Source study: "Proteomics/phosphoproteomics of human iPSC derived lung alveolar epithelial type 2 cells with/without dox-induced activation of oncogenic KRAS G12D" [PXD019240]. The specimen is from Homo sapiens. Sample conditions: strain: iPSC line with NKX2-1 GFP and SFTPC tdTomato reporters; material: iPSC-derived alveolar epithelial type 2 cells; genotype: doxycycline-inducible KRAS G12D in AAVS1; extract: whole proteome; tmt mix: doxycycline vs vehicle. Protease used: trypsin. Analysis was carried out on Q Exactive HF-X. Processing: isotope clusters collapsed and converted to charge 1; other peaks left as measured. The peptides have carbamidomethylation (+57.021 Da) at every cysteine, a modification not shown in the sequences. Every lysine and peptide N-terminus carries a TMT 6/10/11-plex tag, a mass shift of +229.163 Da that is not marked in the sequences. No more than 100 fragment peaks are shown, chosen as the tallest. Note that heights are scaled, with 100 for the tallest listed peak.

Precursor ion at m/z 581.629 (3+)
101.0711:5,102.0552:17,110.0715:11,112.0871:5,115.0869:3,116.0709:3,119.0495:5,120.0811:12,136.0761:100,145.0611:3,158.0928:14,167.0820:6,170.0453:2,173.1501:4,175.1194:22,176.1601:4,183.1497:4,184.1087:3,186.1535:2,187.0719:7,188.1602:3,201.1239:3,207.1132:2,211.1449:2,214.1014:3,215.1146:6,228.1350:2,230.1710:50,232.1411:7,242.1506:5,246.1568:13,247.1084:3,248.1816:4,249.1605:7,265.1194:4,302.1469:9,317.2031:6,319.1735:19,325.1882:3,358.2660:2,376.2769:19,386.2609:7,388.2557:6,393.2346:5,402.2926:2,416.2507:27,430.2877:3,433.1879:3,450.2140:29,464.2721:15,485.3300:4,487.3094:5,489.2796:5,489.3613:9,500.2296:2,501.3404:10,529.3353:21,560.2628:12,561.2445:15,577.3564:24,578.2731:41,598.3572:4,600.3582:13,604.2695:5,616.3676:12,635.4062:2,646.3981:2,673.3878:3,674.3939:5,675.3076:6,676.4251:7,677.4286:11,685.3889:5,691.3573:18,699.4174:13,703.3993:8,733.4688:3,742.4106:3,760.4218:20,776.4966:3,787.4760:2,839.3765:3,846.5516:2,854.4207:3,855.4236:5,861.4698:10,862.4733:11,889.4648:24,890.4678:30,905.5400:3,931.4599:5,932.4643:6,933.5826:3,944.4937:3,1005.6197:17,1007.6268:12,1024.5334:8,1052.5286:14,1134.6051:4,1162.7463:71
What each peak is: 175.1194 is y1 +R, 232.1411 is y2 +G, 319.1735 is y3 +S, 450.2140 is y4 +M, 578.2731 is y5 +Q, 691.3573 is y6 +I, 854.4207 is y7 +Y, 416.2507 is b1 +W, 529.3353 is b2 +I, 616.3676 is b3 +S, 703.3993 is b4 +S, 760.4218 is b5 +G, 889.4648 is b6 +E, 1052.5286 is b7 +Y, 158.0928 is y1-NH3, 215.1146 is y2-NH3, 302.1469 is y3-NH3, 433.1879 is y4-NH3, 560.2628 is y5-H2O, 561.2445 is y5-NH3, 598.3572 is b3-H2O, 685.3889 is b4-H2O, 742.4106 is b5-H2O, 388.2557 is a1, 501.3404 is a2, 861.4698 is a6, 1024.5334 is a7, 145.0611 is int SG, 187.0719 is int GE, 201.1239 is int IS, 242.1506 is int IQ, 101.0711 is imm. Q, 102.0552 is imm. E, 112.0871 is imm. R-NH3, 136.0761 is imm. Y, 230.1710 is intact tag
Candidate: WISSGEYIQMSGR
Posterior probability: 99%
Mods: only the fixed ones; Chemical formula: C74[13C]4H120N19[15N]O23S; Calculated mass: 1741.8660 Da; Intensity explained: 55%; Bonds covered: 12 of 12; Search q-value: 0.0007; Organism: Homo sapiens; Residues the ladder does not order: none